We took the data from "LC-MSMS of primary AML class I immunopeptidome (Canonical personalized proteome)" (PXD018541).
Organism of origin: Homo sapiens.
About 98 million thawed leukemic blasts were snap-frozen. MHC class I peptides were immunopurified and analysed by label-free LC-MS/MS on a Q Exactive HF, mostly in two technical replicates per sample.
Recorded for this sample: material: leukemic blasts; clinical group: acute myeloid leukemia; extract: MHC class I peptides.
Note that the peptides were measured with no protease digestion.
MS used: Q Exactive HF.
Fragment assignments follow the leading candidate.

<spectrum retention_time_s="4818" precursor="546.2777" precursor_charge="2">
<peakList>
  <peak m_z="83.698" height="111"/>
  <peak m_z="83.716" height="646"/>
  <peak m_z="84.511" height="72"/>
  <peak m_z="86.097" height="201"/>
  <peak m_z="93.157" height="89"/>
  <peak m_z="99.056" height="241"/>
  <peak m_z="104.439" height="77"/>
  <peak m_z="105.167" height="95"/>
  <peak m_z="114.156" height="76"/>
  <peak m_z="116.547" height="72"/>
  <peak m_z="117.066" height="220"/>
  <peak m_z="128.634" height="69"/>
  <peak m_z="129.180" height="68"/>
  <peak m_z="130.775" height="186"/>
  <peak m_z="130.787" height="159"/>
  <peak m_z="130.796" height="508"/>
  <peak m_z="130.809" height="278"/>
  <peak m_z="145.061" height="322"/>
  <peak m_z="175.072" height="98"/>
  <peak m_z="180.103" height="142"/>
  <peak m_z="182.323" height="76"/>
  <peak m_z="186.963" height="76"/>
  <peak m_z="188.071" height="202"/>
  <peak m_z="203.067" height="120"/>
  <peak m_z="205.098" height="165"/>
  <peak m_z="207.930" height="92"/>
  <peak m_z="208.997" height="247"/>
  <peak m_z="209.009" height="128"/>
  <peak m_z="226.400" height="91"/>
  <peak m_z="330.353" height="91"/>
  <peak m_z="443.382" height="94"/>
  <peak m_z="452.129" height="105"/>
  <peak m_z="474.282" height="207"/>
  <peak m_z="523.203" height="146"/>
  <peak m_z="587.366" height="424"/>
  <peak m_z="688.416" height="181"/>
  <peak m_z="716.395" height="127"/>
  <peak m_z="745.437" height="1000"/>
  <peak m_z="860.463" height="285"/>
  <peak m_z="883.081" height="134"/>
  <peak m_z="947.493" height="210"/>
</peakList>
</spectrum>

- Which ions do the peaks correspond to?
  y1 at 205.098, y3 at 474.282, y4 at 587.366, y5 at 688.416, y6 at 745.437, y7 at 860.463, y8 at 947.493, b2 at 145.061, a2 at 117.066, SS internal at 175.072, SD internal at 203.067, imm. L/I at 86.097

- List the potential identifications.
  GSSDGTIRLW
Match confidence: very high, 99%
Close rivals: none

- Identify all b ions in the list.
  b2.